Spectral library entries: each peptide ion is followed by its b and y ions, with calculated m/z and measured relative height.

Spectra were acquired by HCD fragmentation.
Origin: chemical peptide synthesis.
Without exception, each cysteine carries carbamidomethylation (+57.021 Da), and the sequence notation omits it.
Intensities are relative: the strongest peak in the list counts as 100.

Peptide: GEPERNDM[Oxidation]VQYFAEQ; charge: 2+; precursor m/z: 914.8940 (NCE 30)
1. 147.08  100 (y(1))
2. 187.07  7 (b(2))
3. 276.12  34 (y(2))
4. 347.16  29 (y(3))
5. 473.19  3 (b(8)^2+)
6. 494.22  33 (y(4))
7. 522.72  6 (b(9)^2+)
8. 569.27  6 (b(5))
9. 586.75  26 (b(10)^2+)
10. 657.29  12 (y(5))
11. 668.29  28 (b(11)^2+)
12. 683.31  4 (b(6))
13. 741.82  7 (b(12)^2+)
14. 777.34  6 (b(13)^2+)
15. 785.35  3 (y(6))
16. 798.34  16 (b(7))
17. 821.86  3 (y(13)^2+)
18. 945.37  11 (b(8))
19. 1044.44  20 (b(9))
20. 1172.50  36 (b(10))
21. 1335.56  24 (b(11))
22. 1482.63  15 (b(12))
23. 1553.67  11 (b(13))
24. 1682.71  4 (b(14))

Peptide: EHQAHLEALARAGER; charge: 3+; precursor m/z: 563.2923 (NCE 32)
1. 175.12  10 (y(1))
2. 267.11  36 (b(2))
3. 395.17  15 (b(3))
4. 422.24  14 (y(8)^2+)
5. 432.22  3 (y(4))
6. 466.20  3 (b(4))
7. 486.76  10 (y(9)^2+)
8. 543.31  24 (y(10)^2+)
9. 611.84  51 (y(11)^2+)
10. 647.35  85 (y(12)^2+)
11. 711.38  100 (y(13)^2+)
12. 757.38  2 (b(14)^2+)
13. 845.39  1 (b(7))
14. 1100.55  1 (b(10))

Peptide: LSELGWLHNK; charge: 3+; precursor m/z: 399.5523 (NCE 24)
1. 147.11  6 (y(1))
2. 199.61  2 (y(3)^2+)
3. 201.12  18 (b(2))
4. 256.15  2 (y(4)^2+)
5. 261.16  23 (y(2))
6. 330.17  7 (b(3))
7. 349.19  7 (y(5)^2+)
8. 377.70  16 (y(6)^2+)
9. 398.21  33 (y(3))
10. 434.25  48 (y(7)^2+)
11. 498.77  16 (y(8)^2+)
12. 511.30  33 (y(4))
13. 542.28  100 (y(9)^2+)
14. 697.38  14 (y(5))
15. 754.40  71 (y(6))
16. 867.48  37 (y(7))

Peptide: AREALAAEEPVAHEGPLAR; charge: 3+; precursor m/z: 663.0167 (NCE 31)
1. 175.12  18 (y(1))
2. 228.15  2 (b(2))
3. 246.16  2 (y(2))
4. 306.68  3 (b(6)^2+)
5. 342.20  5 (b(7)^2+)
6. 357.19  3 (b(3))
7. 390.21  56 (y(7)^2+)
8. 406.72  9 (b(8)^2+)
9. 425.73  36 (y(8)^2+)
10. 428.23  4 (b(4))
11. 456.29  7 (y(4))
12. 471.24  15 (b(9)^2+)
13. 475.26  3 (y(9)^2+)
14. 513.31  67 (y(5))
15. 519.76  13 (b(10)^2+)
16. 523.79  96 (y(10)^2+)
17. 541.31  9 (b(5))
18. 569.30  5 (b(11)^2+)
19. 588.31  10 (y(11)^2+)
20. 604.82  4 (b(12)^2+)
21. 612.35  21 (b(6))
22. 642.36  63 (y(6))
23. 652.83  3 (y(12)^2+)
24. 673.35  14 (b(13)^2+)
25. 683.38  30 (b(7))
26. 688.35  5 (y(13)^2+)
27. 723.87  9 (y(14)^2+)
28. 737.87  23 (b(14)^2+)
29. 766.38  13 (b(15)^2+)
30. 779.42  61 (y(7))
31. 780.41  14 (y(15)^2+)
32. 812.43  50 (b(8))
33. 814.90  2 (b(16)^2+)
34. 850.45  53 (y(8))
35. 871.45  7 (b(17)^2+)
36. 880.45  6 (y(17)^2+)
37. 941.47  100 (b(9))
38. 949.52  17 (y(9))
39. 1046.57  33 (y(10))
40. 1137.59  17 (b(11))
41. 1175.62  2 (y(11))
42. 1208.63  33 (b(12))

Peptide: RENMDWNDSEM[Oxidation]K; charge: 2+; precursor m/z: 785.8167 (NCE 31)
1. 147.11  42 (y(1))
2. 286.15  8 (b(2))
3. 294.15  50 (y(2))
4. 400.19  8 (b(3))
5. 510.22  33 (y(4))
6. 531.23  17 (b(4))
7. 574.72  8 (b(9)^2+)
8. 625.25  8 (y(5))
9. 646.26  100 (b(5))
10. 739.29  8 (y(6))
11. 832.34  25 (b(6))
12. 925.37  17 (y(7))
13. 946.38  25 (b(7))
14. 1061.41  83 (b(8))
15. 1148.44  25 (b(9))
16. 1277.49  79 (b(10))
17. 1424.52  17 (b(11))

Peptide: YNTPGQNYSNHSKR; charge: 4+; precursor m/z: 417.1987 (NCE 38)
1. 175.12  75 (y(1))
2. 264.16  30 (y(4)^2+)
3. 278.11  100 (b(2))
4. 303.21  18 (y(2))
5. 321.18  14 (y(5)^2+)
6. 364.69  41 (y(6)^2+)
7. 379.16  52 (b(3))
8. 390.25  70 (y(3))
9. 446.23  27 (y(7)^2+)
10. 503.25  9 (y(8)^2+)
11. 527.30  52 (y(4))
12. 533.24  7 (b(5))
13. 595.79  5 (y(10)^2+)
14. 641.35  34 (y(5))
15. 728.38  52 (y(6))
16. 891.44  9 (y(7))
17. 1005.49  2 (y(8))

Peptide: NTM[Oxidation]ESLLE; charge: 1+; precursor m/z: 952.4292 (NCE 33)
1. 216.10  41 (b(2))
2. 363.13  100 (b(3))
3. 492.18  76 (b(4))
4. 579.21  48 (b(5))
5. 692.29  45 (b(6))

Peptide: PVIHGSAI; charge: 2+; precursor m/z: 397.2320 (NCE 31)
1. 132.10  90 (y(1))
2. 197.13  34 (b(2))
3. 203.14  34 (y(2))
4. 224.14  52 (b(4)^2+)
5. 252.65  57 (b(5)^2+)
6. 290.17  2 (y(3))
7. 296.17  100 (b(6)^2+)
8. 310.21  11 (b(3))
9. 331.68  16 (b(7)^2+)
10. 447.27  19 (b(4))
11. 484.25  39 (y(5))
12. 504.29  18 (b(5))
13. 591.32  39 (b(6))
14. 597.34  20 (y(6))
15. 662.36  30 (b(7))
16. 696.40  17 (y(7))

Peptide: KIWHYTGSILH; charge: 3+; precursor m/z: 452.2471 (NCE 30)
1. 156.08  100 (y(1))
2. 242.19  2 (b(2))
3. 269.16  25 (y(2))
4. 283.17  9 (b(4)^2+)
5. 314.18  1 (y(6)^2+)
6. 364.70  4 (b(5)^2+)
7. 382.24  2 (y(3))
8. 395.71  2 (y(7)^2+)
9. 415.22  5 (b(6)^2+)
10. 443.73  2 (b(7)^2+)
11. 464.24  21 (y(8)^2+)
12. 469.28  4 (y(4))
13. 487.25  6 (b(8)^2+)
14. 526.30  20 (y(5))
15. 543.79  3 (b(9)^2+)
16. 557.28  13 (y(9)^2+)
17. 565.32  21 (b(4))
18. 613.82  11 (y(10)^2+)
19. 627.35  20 (y(6))
20. 790.41  9 (y(7))
21. 927.47  2 (y(8))
22. 973.49  3 (b(8))
23. 1086.57  2 (b(9))

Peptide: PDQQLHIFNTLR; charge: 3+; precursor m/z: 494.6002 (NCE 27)
1. 175.12  9 (y(1))
2. 213.09  14 (b(2))
3. 288.20  2 (y(2))
4. 341.15  7 (b(3))
5. 360.18  54 (b(6)^2+)
6. 382.23  3 (y(6)^2+)
7. 389.25  5 (y(3))
8. 416.72  13 (b(7)^2+)
9. 450.76  16 (y(7)^2+)
10. 469.20  10 (b(4))
11. 490.25  5 (b(8)^2+)
12. 503.29  22 (y(4))
13. 507.30  6 (y(8)^2+)
14. 547.27  2 (b(9)^2+)
15. 571.33  6 (y(9)^2+)
16. 582.29  14 (b(5))
17. 597.80  3 (b(10)^2+)
18. 635.36  20 (y(10)^2+)
19. 650.36  69 (y(5))
20. 692.87  100 (y(11)^2+)
21. 719.35  18 (b(6))
22. 763.45  37 (y(6))
23. 832.43  1 (b(7))
24. 900.51  15 (y(7))
25. 1013.59  5 (y(8))
26. 1141.65  1 (y(9))